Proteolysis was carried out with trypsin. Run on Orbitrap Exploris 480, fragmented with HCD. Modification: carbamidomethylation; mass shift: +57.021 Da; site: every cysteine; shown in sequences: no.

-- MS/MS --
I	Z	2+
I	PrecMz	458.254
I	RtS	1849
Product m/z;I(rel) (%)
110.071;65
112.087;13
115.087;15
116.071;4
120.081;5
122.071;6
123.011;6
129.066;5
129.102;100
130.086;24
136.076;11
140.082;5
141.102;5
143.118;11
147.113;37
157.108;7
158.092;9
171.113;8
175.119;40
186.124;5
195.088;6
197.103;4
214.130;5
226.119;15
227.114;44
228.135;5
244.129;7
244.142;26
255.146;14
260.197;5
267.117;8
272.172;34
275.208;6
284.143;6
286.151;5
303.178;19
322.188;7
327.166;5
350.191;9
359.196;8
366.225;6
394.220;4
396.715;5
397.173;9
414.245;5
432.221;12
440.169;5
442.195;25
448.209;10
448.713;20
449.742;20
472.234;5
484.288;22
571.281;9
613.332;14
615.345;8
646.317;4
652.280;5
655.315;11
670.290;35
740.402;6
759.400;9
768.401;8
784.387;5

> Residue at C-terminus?
It is arginine (R).

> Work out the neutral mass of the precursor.
914.493 Da [(m/z − 1.00728) × 2].

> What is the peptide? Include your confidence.
RLVDEQR [confident, 98%]

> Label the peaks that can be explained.
175.12 -> y1, 303.18 -> y2, 432.22 -> y3, 646.32 -> y5, 759.40 -> y6, 484.29 -> b4, 613.33 -> b5, 157.11 -> y1-H2O, 158.09 -> y1-NH3, 286.15 -> y2-NH3, 449.74 -> precursor-NH3²⁺, 112.09 -> imm(R-NH3)

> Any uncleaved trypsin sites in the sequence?
1 skipped, after R1.

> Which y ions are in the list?
y1, y2, y3, y5 and y6.